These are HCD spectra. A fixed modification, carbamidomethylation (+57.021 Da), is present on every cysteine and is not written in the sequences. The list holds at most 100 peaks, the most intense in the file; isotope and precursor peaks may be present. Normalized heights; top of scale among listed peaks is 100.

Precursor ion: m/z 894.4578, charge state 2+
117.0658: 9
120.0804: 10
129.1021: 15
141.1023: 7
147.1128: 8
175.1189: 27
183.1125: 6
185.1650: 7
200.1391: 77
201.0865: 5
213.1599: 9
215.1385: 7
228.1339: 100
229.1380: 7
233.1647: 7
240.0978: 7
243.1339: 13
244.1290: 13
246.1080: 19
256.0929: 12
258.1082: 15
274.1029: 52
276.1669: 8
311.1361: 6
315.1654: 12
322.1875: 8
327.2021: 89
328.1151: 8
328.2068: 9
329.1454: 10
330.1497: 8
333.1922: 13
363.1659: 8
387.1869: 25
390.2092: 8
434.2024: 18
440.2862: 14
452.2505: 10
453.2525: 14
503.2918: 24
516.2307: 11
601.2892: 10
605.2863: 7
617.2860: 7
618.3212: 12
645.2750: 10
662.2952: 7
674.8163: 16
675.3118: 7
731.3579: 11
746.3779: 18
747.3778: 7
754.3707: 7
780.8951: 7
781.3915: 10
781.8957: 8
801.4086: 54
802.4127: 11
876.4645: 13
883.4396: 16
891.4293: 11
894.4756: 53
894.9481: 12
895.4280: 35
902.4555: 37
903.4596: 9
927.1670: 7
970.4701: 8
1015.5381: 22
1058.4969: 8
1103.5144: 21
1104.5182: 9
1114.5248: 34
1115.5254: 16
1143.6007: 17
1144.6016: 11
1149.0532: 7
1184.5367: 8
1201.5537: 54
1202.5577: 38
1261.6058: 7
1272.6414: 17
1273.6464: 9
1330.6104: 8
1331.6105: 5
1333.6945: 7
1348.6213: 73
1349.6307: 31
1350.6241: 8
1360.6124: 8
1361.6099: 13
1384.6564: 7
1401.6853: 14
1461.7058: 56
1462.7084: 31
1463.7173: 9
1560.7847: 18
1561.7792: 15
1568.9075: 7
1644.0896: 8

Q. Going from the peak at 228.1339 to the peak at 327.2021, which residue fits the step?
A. A gap of 99.0682 fits valine (V), residue mass 99.0684.

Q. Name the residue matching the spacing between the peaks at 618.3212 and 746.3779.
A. The residue mass of glutamine (Q) is 128.0586, which matches the gap of 128.0567.

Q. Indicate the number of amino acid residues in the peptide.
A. Peptide length = 16 residues.

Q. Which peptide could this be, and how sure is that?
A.
1. NIVLFSGSSHQDLSQR (confidence 0.99)

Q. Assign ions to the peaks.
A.
mz,ion
120.0804,imm(F)
175.1189,y1
185.1650,internal IV-CO
200.1391,a2
213.1599,internal IV
228.1339,b2
229.1380,b2+i
327.2021,b3
328.2068,b3+i
390.2092,y3
440.2862,b4
503.2918,y4
618.3212,y5
674.8163,y12^2
675.3118,y12^2+i
731.3579,y13^2
746.3779,y6
747.3778,y6+i
780.8951,y14^2
781.3915,y14^2+i
781.8957,y14^2+2i
801.4086,b8-NH3
802.4127,b8-NH3+i
883.4396,y7
970.4701,y8
1114.5248,y10
1115.5254,y10+i
1184.5367,y11-NH3
1201.5537,y11
1202.5577,y11+i
1330.6104,y12-H2O
1331.6105,y12-H2O+i
1348.6213,y12
1349.6307,y12+i
1350.6241,y12+2i
1461.7058,y13
1462.7084,y13+i
1463.7173,y13+2i
1560.7847,y14
1561.7792,y14+i

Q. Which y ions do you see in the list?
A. y1, y3, y4, y5, y6, y7, y8, y10, y11, y12, y13 and y14.

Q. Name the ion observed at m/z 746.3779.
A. The signal at m/z 746.3779 is annotated y6: the last 6 residues (QDLSQR), charge 1+.